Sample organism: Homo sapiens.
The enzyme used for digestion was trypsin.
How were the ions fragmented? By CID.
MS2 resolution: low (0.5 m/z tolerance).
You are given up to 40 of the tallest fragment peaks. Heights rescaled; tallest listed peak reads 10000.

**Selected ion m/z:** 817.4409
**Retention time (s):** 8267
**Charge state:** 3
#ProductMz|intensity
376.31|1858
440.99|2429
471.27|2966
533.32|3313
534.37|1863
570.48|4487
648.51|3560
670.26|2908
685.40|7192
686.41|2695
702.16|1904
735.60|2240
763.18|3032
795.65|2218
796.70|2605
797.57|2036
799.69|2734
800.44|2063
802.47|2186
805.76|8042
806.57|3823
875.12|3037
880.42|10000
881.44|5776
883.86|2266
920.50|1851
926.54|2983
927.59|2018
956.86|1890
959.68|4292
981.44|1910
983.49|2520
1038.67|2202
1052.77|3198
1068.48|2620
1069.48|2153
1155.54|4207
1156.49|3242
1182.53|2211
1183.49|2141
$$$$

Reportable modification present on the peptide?
Yes, record a TMT 6/10/11-plex tag on the N-terminus.

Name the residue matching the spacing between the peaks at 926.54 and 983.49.
Taking the difference yields 56.95, in agreement with glycine (G), residue mass 57.02.

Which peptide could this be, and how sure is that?
[TMT6plex]-GAIVDQLGGDLNSTPLHWATR (0.99)

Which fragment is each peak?
440.99	y7++
471.27	b3
533.32	y4
570.48	b4
648.51	y11++
670.26	y5
685.40	b5
686.41	b5 isotope
735.60	b13++
763.18	y14++
880.42	y7
881.44	y7 isotope
883.86	y16++
926.54	b7
927.59	b7 isotope
959.68	b17++
981.44	y8
983.49	b8
1052.77	b18++
1068.48	y9
1069.48	y9 isotope
1155.54	b10
1156.49	b10 isotope
1182.53	y10

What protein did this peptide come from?
Palmitoyltransferase ZDHHC17 (ZDHHC17, Q8IUH5), residues 113 to 133.